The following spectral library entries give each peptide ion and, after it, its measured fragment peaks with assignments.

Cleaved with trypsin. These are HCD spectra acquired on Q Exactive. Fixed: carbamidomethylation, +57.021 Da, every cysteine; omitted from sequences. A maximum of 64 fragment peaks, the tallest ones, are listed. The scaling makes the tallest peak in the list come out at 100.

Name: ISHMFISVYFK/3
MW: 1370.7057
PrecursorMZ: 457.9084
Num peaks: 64
101.071 13
102.055 7
104.053 30 imm. M
110.071 47 imm. H
115.087 10
120.081 100 imm. F
129.102 62 y1-H2O+
130.065 10
130.086 41 y1-NH3+
136.075 92 imm. Y
143.118 7
147.112 89 y1+
157.133 11
159.112 41 internal SV-CO
173.128 9 a2+
175.119 8
187.107 24 internal SV
197.103 12 internal SH-CO
197.128 24
201.123 8 b2+
202.107 6
208.071 10
215.139 23
225.098 56 internal SH
225.122 9
235.143 10 internal VY-CO
244.165 11
263.138 10 internal VY
269.106 14 internal HM
276.169 11 y2-H2O+
283.143 30 internal YF-CO
294.180 80 y2+
294.651 37
305.149 6
311.138 7 internal YF
317.217 15
320.171 16 b3-H2O+
328.682 6
338.181 51 b3+
350.170 28 internal SVY
351.193 15
353.181 18
356.138 28 internal SHM
384.132 6
393.223 6
406.243 7
416.174 6 internal HMF
430.301 14
441.228 10 a4+
469.221 29 b4+
470.271 9
475.210 7
503.206 22 internal SHMF
543.387 11
556.312 18 y4+
588.294 18 a5+
598.280 8 b5-H2O+
616.290 39 b5+
643.343 54 y5+
654.417 6
671.442 7
685.309 6
756.429 6 y6+
1034.536 8 y8+
Conf.: 0.99

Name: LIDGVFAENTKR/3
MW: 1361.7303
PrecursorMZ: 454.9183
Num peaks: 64
102.055 16 imm. E
110.071 5
120.081 60 imm. F
126.055 4
129.102 30
130.065 4
130.086 6
136.076 67
141.102 3
143.118 5
145.061 4 internal DG-CO
145.097 4
146.060 5
147.113 10
157.133 17
159.076 6
171.076 6
173.056 13 internal DG
173.128 6
175.119 39 y1+
185.128 7
185.165 4
187.071 8
189.087 5
191.118 11 internal FA-CO
199.071 7
199.180 100 a2+
201.066 5
201.123 5 internal ID-CO
213.087 4
219.113 8 internal FA
219.149 5
226.118 4
227.175 13 b2+
229.118 5 internal ID
244.129 16
258.109 3
271.175 3
272.124 33 internal DGV
286.139 10 internal IDG
288.203 16
293.113 8
319.161 6
339.203 3
357.212 4
359.695 6 y6++
401.287 19
404.261 4 y3+
433.230 28 y7++
482.765 4 y8++
488.319 4
511.275 12 y9++
512.319 5
518.305 15 y4+
530.330 19
568.788 11 y10++
647.347 25 y5+
651.379 3
693.394 10
701.356 5 y6-NH3+
718.383 49 y6+
722.418 4
848.426 4 y7-NH3+
865.452 56 y7+
Conf.: 0.99